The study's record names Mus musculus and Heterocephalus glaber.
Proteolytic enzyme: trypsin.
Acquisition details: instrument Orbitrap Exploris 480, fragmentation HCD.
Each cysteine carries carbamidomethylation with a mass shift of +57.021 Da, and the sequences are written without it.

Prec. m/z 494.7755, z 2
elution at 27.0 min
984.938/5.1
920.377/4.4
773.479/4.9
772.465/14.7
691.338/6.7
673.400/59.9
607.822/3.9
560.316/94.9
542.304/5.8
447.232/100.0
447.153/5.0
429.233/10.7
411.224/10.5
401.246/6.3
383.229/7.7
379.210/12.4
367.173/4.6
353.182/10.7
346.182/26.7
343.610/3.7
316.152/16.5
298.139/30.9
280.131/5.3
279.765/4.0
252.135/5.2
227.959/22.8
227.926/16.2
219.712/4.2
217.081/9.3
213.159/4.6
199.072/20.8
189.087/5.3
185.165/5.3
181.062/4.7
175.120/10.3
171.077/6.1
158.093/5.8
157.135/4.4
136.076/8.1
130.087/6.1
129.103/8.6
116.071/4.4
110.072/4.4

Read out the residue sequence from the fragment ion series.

Converting the precursor at m/z 494.7755 (2+) to neutral mass gives 987.536 Da.

y ions read from the C-terminal end; the starting point is water plus a proton (19.018):
y1 175.120: +156.102 = R
y? 346.182: +171.062 = a gap that may be G + N (this step gives no order)
y? 447.232: +101.050 = T
y? 560.316: +113.084 = L/I
y? 673.400: +113.084 = L/I
y? 772.465: +99.065 = V
From the final y ion to the whole peptide (MH+): 216.08 = a gap that may be D + T, or E + S (this step gives no order)

b ladder from the N-terminus, baseline proton = 1.007:
b2 217.081: +216.074 = a gap that may be D + T, or E + S (this step gives no order)
b3 316.152: +99.071 = V
b4 429.233: +113.081 = L/I

So far the sequence reads (216.074 Da)VLLT(171.062 Da)R, with masses in place of the unread parts. L stands for leucine or isoleucine, which have the same mass.

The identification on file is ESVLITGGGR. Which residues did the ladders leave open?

The gap of 216.074 is ES, calculated 216.075.
The gap of 171.062 is GGG, calculated 171.064.
Calculated mass 987.535 Da; observed 987.536 Da.

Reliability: 99%
Assigned peaks: y1 = 175.120 | y4 = 346.182 | y5 = 447.232 | y6 = 560.316 | y7 = 673.400 | y8 = 772.465 | b2 = 217.081 | b3 = 316.152 | b4 = 429.233 | y1-NH3 = 158.093 | y6-H2O = 542.304 | b2-H2O = 199.072 | b3-H2O = 298.139 | b4-H2O = 411.224 | a2 = 189.087 | VL-CO internal = 185.165 | VL internal = 213.159